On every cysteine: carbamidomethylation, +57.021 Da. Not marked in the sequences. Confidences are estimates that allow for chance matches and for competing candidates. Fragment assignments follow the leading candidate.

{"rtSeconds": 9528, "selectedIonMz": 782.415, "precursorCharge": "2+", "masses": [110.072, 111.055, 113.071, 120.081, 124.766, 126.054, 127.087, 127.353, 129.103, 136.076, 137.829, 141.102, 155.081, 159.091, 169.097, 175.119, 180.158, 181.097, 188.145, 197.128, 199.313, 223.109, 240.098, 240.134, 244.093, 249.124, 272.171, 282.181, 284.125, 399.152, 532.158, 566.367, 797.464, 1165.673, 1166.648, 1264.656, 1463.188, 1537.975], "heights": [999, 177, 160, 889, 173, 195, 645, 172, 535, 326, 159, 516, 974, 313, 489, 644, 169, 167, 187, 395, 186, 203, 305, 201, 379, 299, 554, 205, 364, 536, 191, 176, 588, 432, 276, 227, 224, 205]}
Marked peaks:
- y1, 175.119
- y7, 797.464
- y11, 1165.673
- b2, 169.097
- b3, 284.125
- b4, 399.152
- a2, 141.102
- internal LAP, 282.181
- F immonium, 120.081
ID: PADDPSLAPPLAPFR (prob. 85%)
Formula: C72H110N18O21
Backbone bonds with an ion: 5 of 14
Protein: PF6 protein (CHLRE_10g434400v5, Q9ATK5)
Organism: Chlamydomonas reinhardtii
Order not fixed by the main ion series: P1-A2, P5-A8, P9-F14

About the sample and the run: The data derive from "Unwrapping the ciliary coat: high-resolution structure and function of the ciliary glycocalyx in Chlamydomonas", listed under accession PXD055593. The sample was obtained from Chlamydomonas reinhardtii. The sample: strain: M32; genotype: wild type; material: isolated cilia. Digestion was done with trypsin. The instrument was Q Exactive HF, and the fragmentation method was HCD.